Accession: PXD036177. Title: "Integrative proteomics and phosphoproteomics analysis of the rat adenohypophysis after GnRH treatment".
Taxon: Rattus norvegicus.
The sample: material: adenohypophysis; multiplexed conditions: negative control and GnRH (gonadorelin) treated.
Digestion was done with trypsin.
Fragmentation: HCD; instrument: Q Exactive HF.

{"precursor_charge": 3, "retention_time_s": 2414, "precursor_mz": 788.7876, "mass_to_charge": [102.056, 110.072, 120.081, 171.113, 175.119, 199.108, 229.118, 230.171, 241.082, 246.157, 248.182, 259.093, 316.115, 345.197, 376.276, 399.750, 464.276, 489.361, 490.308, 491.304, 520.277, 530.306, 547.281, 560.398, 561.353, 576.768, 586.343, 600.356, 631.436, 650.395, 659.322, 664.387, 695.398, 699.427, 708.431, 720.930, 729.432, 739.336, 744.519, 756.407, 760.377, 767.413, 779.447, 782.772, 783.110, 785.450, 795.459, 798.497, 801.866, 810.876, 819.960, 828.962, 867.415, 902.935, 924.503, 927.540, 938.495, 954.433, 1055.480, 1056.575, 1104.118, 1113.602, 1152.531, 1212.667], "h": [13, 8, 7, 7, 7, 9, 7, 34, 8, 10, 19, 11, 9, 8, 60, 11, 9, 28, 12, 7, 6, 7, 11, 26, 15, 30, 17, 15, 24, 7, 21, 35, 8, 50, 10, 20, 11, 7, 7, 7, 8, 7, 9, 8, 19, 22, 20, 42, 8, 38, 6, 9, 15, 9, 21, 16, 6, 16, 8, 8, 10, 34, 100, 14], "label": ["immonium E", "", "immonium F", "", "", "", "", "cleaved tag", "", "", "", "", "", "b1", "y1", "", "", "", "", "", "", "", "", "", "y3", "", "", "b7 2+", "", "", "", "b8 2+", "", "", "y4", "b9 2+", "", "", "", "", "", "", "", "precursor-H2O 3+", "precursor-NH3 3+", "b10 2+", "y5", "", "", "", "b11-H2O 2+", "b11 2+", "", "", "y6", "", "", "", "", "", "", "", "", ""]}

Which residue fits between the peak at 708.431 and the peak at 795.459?
The peaks are 87.028 apart, matching serine (S) with residue mass 87.032.

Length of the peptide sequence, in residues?
A total of 15 residues.

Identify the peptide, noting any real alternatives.
(tmt)-DK(tmt)PLTGEQIESFANK(tmt), 99%
Probable co-eluting peptide: (tmt)-AVEGLVEEGVPTSQNYSEAR/3 at m/z 788.74, with 175.119 -> y1, 246.157 -> y2, 586.343 -> b4, 699.427 -> b5, 739.336 -> y6, 798.497 -> b6, 927.540 -> b7, 954.433 -> y8, 1055.480 -> y9, 1056.575 -> b8, 1113.602 -> b9, 1152.531 -> y10, 1212.667 -> b10